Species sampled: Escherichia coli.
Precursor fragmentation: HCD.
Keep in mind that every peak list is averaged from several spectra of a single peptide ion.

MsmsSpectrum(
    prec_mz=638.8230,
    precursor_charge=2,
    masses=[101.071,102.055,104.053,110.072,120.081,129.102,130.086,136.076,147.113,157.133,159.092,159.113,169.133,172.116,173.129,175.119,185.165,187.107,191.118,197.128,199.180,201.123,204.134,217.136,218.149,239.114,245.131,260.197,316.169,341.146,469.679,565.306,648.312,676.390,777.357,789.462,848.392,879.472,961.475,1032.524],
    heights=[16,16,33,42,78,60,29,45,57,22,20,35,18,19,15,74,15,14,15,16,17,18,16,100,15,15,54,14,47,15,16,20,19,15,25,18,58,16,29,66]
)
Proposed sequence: MLALAENMLDR, 0.99
Modified residues: none
Elemental formula: C53H93N15O17S2
Share of listed intensity explained: 37%
Backbone bonds with an ion: 6 of 10
Fragment ions:
m/z 102.06: imm E
m/z 104.05: imm M
m/z 175.12: y1+
m/z 217.14: a2+
m/z 245.13: b2+
m/z 316.17: b3+
m/z 648.31: y5+
m/z 777.36: y6+
m/z 848.39: y7+
m/z 961.48: y8+